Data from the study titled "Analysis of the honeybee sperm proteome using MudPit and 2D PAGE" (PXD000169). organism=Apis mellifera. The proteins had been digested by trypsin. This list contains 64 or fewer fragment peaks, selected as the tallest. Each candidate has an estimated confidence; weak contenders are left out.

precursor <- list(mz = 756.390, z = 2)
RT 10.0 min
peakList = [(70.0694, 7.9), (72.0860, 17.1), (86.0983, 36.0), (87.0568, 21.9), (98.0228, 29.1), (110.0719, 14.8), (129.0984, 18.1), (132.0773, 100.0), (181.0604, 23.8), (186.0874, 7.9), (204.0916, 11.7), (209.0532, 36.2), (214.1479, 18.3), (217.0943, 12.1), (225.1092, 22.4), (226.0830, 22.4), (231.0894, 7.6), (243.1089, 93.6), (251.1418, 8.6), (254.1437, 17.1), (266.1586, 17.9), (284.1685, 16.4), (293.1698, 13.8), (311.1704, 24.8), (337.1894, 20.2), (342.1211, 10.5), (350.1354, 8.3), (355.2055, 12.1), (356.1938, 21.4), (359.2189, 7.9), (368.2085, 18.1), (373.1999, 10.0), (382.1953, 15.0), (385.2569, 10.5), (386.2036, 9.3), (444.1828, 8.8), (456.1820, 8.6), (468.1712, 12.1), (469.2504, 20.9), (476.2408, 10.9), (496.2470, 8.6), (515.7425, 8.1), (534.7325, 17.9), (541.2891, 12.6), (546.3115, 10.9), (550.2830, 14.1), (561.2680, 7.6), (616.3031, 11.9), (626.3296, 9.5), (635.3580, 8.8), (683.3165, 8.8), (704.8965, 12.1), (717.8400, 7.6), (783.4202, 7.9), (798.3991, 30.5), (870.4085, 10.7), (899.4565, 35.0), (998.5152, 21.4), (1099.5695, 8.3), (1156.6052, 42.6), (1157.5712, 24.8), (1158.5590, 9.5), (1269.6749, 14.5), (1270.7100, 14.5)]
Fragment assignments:
| m/z | ion |
|---|---|
| 284.1685 | y2 +HK |
| 355.2055 | y3 +A |
| 469.2504 | y4 +N |
| 798.3991 | y7 +ESI |
| 899.4565 | y8 +T |
| 998.5152 | y9 +V |
| 1099.5695 | y10 +T |
| 550.2830 | y10++ |
| 1156.6052 | y11 +G |
| 1269.6749 | y12 +I |
| 635.3580 | y12++ |
| 243.1089 | b2 +NQ |
| 356.1938 | b3 +I |
| 1157.5712 | b11 |
| 683.3165 | b13++ +AH |
| 129.0984 | y1-H2O |
| 266.1586 | y2-H2O |
| 541.2891 | y10-H2O++ |
| 626.3296 | y12-H2O++ |
| 226.0830 | b2-NH3 |
| 496.2470 | b5-H2O |
| 87.0568 | a1 |
| 186.0874 | internal-NA |
| 386.2036 | internal-SINA |
| 86.0983 | L/I immonium |
| 110.0719 | H immonium |
| 1158.5590 | b11 13C |
Suggested sequence: NQIGTVTESINAHK
Reliability: 99%
Could also be: n/a
Share of listed intensity explained: 48%; Bond coverage: 10 of 13; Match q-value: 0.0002